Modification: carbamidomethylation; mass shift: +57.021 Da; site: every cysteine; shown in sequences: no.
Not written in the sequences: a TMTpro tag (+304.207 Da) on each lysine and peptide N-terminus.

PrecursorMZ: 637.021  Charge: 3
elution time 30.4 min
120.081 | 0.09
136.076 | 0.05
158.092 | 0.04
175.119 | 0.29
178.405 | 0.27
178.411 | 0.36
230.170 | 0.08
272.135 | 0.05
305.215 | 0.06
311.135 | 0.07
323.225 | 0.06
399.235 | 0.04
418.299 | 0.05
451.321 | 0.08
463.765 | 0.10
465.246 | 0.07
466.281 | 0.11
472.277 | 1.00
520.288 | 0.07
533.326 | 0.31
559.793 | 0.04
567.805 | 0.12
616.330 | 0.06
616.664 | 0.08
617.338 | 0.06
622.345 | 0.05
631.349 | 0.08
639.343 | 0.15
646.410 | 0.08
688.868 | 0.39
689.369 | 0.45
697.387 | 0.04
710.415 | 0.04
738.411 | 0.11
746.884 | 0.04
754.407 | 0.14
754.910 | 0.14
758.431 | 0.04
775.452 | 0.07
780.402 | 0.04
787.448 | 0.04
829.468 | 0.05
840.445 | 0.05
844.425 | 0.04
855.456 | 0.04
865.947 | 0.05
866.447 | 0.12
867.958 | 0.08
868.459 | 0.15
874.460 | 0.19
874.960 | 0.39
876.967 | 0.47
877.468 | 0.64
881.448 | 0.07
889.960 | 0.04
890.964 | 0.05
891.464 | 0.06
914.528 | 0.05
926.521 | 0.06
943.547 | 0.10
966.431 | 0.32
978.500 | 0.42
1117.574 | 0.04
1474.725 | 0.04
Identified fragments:
y1: 175.12
y5: 617.34
y6: 780.40
y7: 881.45
y8: 978.50
y9^2: 567.81
y11^2: 688.87
b1: 418.30
b2: 533.33
b3: 646.41
b4: 775.45
b5^2: 466.28
b9^2: 697.39
b10^2: 754.41
y1-NH3: 158.09
y2-NH3: 272.14
y9-NH3: 1117.57
y12-NH3: 1474.73
b5-NH3: 914.53
prec-NH3^3: 631.35
int(IER): 399.24
immonium Y: 136.08
intact tag: 305.22
y11^2+i: 689.37
b10^2+i: 754.91
Interpretation: LDIERPTYTNLNR 99%
Elemental formula: C77[13C]7H138N22[15N]2O26
Monoisotopic mass: 1908.0390 Da
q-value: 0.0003

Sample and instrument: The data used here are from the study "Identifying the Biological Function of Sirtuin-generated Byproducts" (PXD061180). Origin (species): Homo sapiens. Sample conditions: strain: HCT116; material: cell lysate; extract: soluble fraction after 48-58 °C heat gradient; multiplexed treatments: water control, O-acetyl-ADP-ribose, ADP-ribose, nicotinamide, NAD, AMP (1 mM each). The proteins had been digested by trypsin. How were the spectra acquired? On Orbitrap Fusion Lumos, using HCD.